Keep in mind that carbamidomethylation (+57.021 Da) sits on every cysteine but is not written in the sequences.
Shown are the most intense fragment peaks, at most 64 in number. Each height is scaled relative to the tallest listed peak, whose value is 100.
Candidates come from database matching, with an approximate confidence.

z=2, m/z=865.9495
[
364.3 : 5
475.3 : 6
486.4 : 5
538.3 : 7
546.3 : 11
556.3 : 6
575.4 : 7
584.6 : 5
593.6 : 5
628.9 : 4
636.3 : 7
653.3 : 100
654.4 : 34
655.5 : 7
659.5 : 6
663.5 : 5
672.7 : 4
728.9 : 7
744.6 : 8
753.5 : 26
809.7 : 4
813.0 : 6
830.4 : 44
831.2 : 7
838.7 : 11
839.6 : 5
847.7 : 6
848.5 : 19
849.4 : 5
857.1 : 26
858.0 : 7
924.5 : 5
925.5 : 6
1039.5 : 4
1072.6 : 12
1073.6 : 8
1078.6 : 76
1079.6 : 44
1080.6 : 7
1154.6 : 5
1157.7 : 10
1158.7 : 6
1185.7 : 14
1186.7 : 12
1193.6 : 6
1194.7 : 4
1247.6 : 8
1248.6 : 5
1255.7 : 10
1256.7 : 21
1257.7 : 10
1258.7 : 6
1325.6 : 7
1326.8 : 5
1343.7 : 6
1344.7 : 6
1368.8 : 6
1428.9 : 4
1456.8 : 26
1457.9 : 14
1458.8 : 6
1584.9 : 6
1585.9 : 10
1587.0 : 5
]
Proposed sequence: RAYFN(+0.98)GQSFIASIQK
Confidence: 99%
PTMs: deamidation on N5; Calculated monoisotopic mass: 1729.8788 Da; Precursor mass error: +3.3 ppm; Intensity explained: 62%; Cleavages seen: 9 of 14; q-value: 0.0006; Species: Homo sapiens
Interpreted peaks: 653.3 is b5, 1078.6 is y10, 1079.6 is y10+i, 654.4 is b5+i, 1456.8 is b13, 857.1 is precursor-18^2, 1256.7 is b11, 1457.9 is b13+i, 1185.7 is b10, 1072.6 is b9, 1186.7 is b10+i, 546.3 is y5, 1257.7 is b11+i, 1157.7 is a10, 1073.6 is b9+i, 1325.6 is b12-18, 538.3 is b4, 636.3 is b5-17, 659.5 is y6, 1193.6 is y11, 1584.9 is b14, 925.5 is b8, 1343.7 is b12, 1344.7 is b12+i, 475.3 is y4, 1428.9 is a13, 1194.7 is y11+i

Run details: The sample is from Homo sapiens. Recorded for this sample: material: carotid atherosclerotic plaque tissue; clinical group: carotid atherosclerosis; method: SDS-PAGE in-gel tryptic digest, label-free LC-MS/MS; fraction: gel band 1. enzyme=trypsin. How were the ions fragmented? By CID. Expect fragment mass errors of up to 0.5 m/z.